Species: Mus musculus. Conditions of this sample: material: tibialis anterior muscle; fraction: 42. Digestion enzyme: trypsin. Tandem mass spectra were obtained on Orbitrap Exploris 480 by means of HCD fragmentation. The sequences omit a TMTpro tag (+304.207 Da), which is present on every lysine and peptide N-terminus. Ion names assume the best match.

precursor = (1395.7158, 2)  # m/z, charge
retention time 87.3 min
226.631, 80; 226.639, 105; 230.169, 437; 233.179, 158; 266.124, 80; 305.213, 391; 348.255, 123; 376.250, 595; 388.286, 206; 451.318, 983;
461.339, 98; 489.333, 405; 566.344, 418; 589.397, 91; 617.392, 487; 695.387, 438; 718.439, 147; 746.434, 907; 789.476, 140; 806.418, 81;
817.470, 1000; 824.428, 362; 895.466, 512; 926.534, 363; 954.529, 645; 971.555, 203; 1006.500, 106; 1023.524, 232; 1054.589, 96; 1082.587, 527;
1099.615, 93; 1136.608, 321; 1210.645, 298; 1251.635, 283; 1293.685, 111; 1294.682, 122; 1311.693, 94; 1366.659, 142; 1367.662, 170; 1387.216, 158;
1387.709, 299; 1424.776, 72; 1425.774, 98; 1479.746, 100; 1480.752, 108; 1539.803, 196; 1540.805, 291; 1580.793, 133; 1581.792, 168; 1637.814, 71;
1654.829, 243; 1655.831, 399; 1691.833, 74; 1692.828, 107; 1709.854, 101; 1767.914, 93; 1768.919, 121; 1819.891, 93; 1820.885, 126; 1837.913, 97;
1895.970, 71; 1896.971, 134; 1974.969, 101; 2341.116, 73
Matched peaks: y1 +K at 451.32; y2 +D at 566.34; y3 +E at 695.39; y4 +E at 824.43; y5 +A at 895.47; y6 +Q at 1023.52; y7 +L at 1136.61; y8 +D at 1251.64; y9 +D at 1366.66; y10 +L at 1479.75; y11 +T at 1580.79; b1 +A at 376.25; b2 +L at 489.33; b3 +Q at 617.39; b4 +E at 746.43; b5 +A at 817.47; b6 +H at 954.53; b7 +Q at 1082.59; b8 +Q at 1210.65; b9 +T at 1311.69; b10 +L at 1424.78; b11 +D at 1539.80; b12 +D at 1654.83; b13 +L at 1767.91; b14 +Q at 1895.97; y4-H2O at 806.42; y6-NH3 at 1006.50; y12-NH3 at 1691.83; y13-NH3 at 1819.89; b9-H2O at 1293.69; b12-NH3 at 1637.81; a1 at 348.26; a2 at 461.34; a3 at 589.40; a4 at 718.44; a5 at 789.48; a6 at 926.53; a7 at 1054.59; parent-NH3++ at 1387.22; int. HQ at 266.12; whole tag at 305.21; b9-H2O M+1 at 1294.68; y9 M+1 at 1367.66; parent-NH3++ M+1 at 1387.71; b10 M+1 at 1425.77; y10 M+1 at 1480.75; b11 M+1 at 1540.81; y11 M+1 at 1581.79; b12 M+1 at 1655.83; y12-NH3 M+1 at 1692.83; b13 M+1 at 1768.92; y13-NH3 M+1 at 1820.89; b14 M+1 at 1896.97
Sequence: ALQEAHQQTLDDLQAEEDK
Chance of being right: 99%
Modifications: only the fixed ones; Monoisotopic mass: 2789.4329 Da; Precursor error: -5.7 ppm; Share of listed intensity explained: 89%; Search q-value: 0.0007; Neutral mass: 2789.417 Da